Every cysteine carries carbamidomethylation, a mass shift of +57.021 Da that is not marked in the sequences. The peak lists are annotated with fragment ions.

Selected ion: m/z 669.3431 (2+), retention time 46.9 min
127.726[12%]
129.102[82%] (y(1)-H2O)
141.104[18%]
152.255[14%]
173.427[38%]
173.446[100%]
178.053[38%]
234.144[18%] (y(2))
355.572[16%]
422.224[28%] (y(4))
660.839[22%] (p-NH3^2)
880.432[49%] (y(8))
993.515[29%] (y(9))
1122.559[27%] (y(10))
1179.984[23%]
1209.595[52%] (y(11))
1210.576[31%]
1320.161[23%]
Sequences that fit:
1. KSELSEELSTSK, probability 0.99
Molecular formula: C55H96N14O24; Monoisotopic mass: 1336.6722 Da; Mass error: -0.4 ppm; Bond coverage: 6 of 11; Organism: Mus musculus; Precursor neutral mass: 1336.672 Da

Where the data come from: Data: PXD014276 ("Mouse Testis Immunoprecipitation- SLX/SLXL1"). The sample derives from Mus musculus. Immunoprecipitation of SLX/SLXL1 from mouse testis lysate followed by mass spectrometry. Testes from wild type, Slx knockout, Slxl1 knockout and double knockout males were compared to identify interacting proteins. Sample details: material: testis lysate; treatment: SLX/SLXL1 antibody immunoprecipitation. The protein sample was treated with trypsin for digestion. Ions fragmented via HCD.